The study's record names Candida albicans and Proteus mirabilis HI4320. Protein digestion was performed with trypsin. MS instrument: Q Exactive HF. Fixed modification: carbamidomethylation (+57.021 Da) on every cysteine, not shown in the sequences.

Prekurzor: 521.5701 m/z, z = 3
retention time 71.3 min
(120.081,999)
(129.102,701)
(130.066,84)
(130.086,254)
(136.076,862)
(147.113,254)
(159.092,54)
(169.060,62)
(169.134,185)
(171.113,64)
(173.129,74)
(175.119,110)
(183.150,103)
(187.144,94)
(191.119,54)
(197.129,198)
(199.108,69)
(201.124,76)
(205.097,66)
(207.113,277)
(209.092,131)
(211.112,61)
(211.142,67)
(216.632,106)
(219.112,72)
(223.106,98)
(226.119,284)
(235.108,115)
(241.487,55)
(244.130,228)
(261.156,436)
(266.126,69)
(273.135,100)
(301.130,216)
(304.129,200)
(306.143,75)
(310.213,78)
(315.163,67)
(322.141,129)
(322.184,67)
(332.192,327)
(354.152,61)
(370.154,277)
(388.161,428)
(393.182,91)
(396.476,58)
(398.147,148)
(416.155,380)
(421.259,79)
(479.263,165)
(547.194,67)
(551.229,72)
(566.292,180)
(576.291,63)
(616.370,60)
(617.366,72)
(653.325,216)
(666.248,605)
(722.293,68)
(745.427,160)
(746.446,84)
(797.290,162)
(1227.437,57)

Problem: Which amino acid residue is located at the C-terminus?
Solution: Lysine, K.

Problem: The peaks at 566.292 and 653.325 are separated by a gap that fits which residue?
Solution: A difference of 87.033 is observed; it matches serine (S), residue mass 87.032.

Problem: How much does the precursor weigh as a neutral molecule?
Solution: By the relation M = (m/z − 1.00728) × 3, M is 1561.688 Da.

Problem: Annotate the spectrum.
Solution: y1+ at 147.11; y2+ at 261.16; y3+ at 332.19; y4+ at 479.26; y5+ at 566.29; y6+ at 653.33; b3+ at 388.16; b4+ at 551.23; b5+ at 666.25; b6+ at 797.29; y1-H2O+ at 129.10; y1-NH3+ at 130.09; y2-NH3+ at 244.13; y3-NH3+ at 315.16; b3-H2O+ at 370.15; a2+ at 223.11; int LS-CO at 173.13; int FA-CO at 191.12; int LS at 201.12; int SF-CO at 207.11; int FA at 219.11; int SF at 235.11; int YH-CO at 273.14; int YH at 301.13; int SSF-H2O at 304.13; int SFA at 306.14; int SSF at 322.14; int HYD at 416.16; int HYDM at 547.19; imm(F) at 120.08; imm(Y) at 136.08

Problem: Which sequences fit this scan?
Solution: SYHYDMLSSFANK, probability 0.99

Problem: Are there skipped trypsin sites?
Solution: There are none.

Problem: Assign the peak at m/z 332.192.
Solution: Ion: y3+. m/z: 332.192. Corresponds to the last 3 residues (ANK), charge 1+.